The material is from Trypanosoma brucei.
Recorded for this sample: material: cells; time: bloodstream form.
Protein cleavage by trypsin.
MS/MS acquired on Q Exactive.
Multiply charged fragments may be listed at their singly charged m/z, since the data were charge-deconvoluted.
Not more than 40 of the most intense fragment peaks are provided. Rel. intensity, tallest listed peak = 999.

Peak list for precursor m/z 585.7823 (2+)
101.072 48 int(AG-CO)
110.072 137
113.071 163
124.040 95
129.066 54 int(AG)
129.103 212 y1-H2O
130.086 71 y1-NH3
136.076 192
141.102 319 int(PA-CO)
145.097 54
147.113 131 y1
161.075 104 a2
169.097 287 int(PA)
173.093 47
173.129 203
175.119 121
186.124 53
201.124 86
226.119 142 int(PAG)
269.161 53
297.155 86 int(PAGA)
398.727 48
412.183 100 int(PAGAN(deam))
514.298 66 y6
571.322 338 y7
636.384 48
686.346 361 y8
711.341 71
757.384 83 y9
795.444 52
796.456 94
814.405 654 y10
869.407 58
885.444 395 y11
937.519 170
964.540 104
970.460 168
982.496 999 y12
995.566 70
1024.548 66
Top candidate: GMPAGAN(deam)GGPGGVK, 99%
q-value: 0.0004; Protein match: Intraflagellar transport protein IFT88, putative (Tb11.55.0006, Q386Y0); Organism: Trypanosoma brucei; Neutral mass: 1169.550 Da